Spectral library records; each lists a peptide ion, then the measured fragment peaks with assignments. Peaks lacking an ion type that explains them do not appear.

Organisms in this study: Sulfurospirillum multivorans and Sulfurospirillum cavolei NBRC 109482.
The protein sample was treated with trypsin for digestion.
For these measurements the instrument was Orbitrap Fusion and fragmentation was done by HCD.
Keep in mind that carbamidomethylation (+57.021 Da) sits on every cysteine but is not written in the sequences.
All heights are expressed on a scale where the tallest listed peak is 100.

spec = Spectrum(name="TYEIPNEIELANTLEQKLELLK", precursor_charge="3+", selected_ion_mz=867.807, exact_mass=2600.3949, peak_list=[
    (237.123,100,"a2"),
    (1048.086,90,"y18 2+"),
    (394.161,85,"b3"),
    (265.118,69,"b2"),
    (341.145,26,"int PNE"),
    (454.230,14,"int EIPN"),
    (583.273,14,"int PNEIE"),
    (1039.578,13,"y18-NH3 2+"),
    (1399.816,12,"y12"),
    (1104.628,12,"y19 2+"),
    (1328.779,10,"y11"),
    (212.103,9,"int PN"),
    (696.357,9,"int PNEIEL"),
    (215.139,9,"int TL"),
    (136.076,8,"Y immonium"),
    (373.281,7,"y3"),
    (507.245,7,"b4"),
    (1169.149,7,"y20 2+"),
    (293.113,7,"int YE"),
    (1512.901,7,"y13"),
    (1000.607,7,"y8"),
    (878.018,6,"y15 2+"),
    (479.250,6,"a4"),
    (1000.062,6,"y17 2+ 13C"),
    (1039.082,5,"y18-H2O 2+"),
    (129.102,5,"y1-H2O"),
    (1641.942,5,"y14"),
    (260.197,5,"y2"),
    (197.129,5,"int TL-H2O"),
    (871.562,5,"y7"),
    (615.407,5,"y5"),
    (502.323,5,"y4"),
    (1214.738,5,"y10"),
    (1113.688,5,"y9"),
    (147.113,5,"y1"),
    (942.538,4,"y16 2+"),
    (243.134,4,"int EI"),
    (821.474,4,"y14 2+"),
    (743.503,4,"y6"),
    (999.559,4,"y17 2+"),
    (376.150,4,"b3-H2O"),
    (1160.645,3,"y20-NH3 2+"),
    (244.093,3,"int NE"),
    (366.166,3,"a3"),
    (247.108,2,"b2-H2O"),
    (356.218,2,"int IEL"),
    (1160.146,2,"y20-H2O 2+"),
    (700.411,2,"y12 2+"),
    (756.955,2,"y13 2+")
])
Posterior probability: 0.99

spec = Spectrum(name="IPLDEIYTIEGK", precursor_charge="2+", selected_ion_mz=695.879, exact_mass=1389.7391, peak_list=[
    (639.336,100,"y11 2+"),
    (1067.526,69,"y9"),
    (183.149,58,"a2"),
    (211.144,45,"b2"),
    (1180.610,44,"y10"),
    (710.373,36,"y6"),
    (204.134,30,"y2"),
    (326.171,23,"int PLD"),
    (455.214,22,"int PLDE"),
    (568.298,21,"b5"),
    (823.457,19,"y7"),
    (547.309,18,"y5"),
    (333.177,18,"y3"),
    (952.500,18,"y8"),
    (1277.664,17,"y11"),
    (315.166,13,"y3-H2O"),
    (446.261,10,"y4"),
    (129.102,10,"y1-H2O"),
    (358.161,9,"int LDE"),
    (927.484,8,"b8-H2O"),
    (731.362,8,"int PLDEIY"),
    (540.304,7,"a5"),
    (147.113,6,"y1"),
    (439.255,5,"b4"),
    (630.331,5,"y11-H2O 2+"),
    (681.383,5,"b6"),
    (186.124,4,"y2-H2O"),
    (324.228,4,"b3"),
    (1049.516,3,"y9-H2O"),
    (507.245,3,"int EIYT"),
    (945.494,3,"b8"),
    (653.388,3,"a6"),
    (130.086,3,"y1-NH3"),
    (229.118,2,"int LD"),
    (245.077,2,"int DE"),
    (136.076,2,"Y immonium"),
    (521.225,2,"int DEIY"),
    (934.490,2,"y8-H2O"),
    (471.245,2,"int LDEI"),
    (550.288,2,"b5-H2O"),
    (1162.600,2,"y10-H2O")
])
Posterior probability: 0.99

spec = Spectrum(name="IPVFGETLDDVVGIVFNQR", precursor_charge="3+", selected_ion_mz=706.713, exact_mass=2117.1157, peak_list=[
    (833.463,100,"y7"),
    (663.358,70,"y5"),
    (564.289,66,"y4"),
    (1087.531,59,"b10"),
    (932.532,31,"y8"),
    (1186.600,23,"b11"),
    (417.220,20,"y3"),
    (776.442,18,"y6"),
    (744.394,13,"b7"),
    (120.081,9,"F immonium"),
    (175.119,8,"y1"),
    (726.382,8,"b7-H2O"),
    (1342.692,8,"b13"),
    (643.345,7,"b6"),
    (129.102,7,"int VG-CO"),
    (270.181,7,"int VGI"),
    (530.260,7,"int PVFGE"),
    (857.478,6,"b8"),
    (972.506,6,"b9"),
    (143.118,6,"int GI-CO"),
    (171.113,5,"int GI"),
    (1168.590,5,"b11-H2O"),
    (400.194,4,"y3-NH3"),
    (231.061,4,"int DD"),
    (547.262,4,"y4-NH3"),
    (211.144,4,"b2"),
    (185.165,4,"int IV-CO"),
    (457.280,4,"b4"),
    (1158.605,4,"a11"),
    (303.177,4,"y2"),
    (646.330,3,"y5-NH3"),
    (310.212,3,"b3"),
    (197.128,3,"int PV"),
    (631.310,3,"int PVFGET"),
    (816.437,3,"y7-NH3"),
    (157.097,3,"int VG"),
    (344.145,3,"int LDD"),
    (1069.515,3,"b10-H2O"),
    (344.197,2,"int PVF"),
    (213.160,2,"int IV"),
    (286.151,2,"y2-NH3"),
    (839.466,2,"b8-H2O"),
    (332.182,2,"y5 2+")
])
Posterior probability: 0.98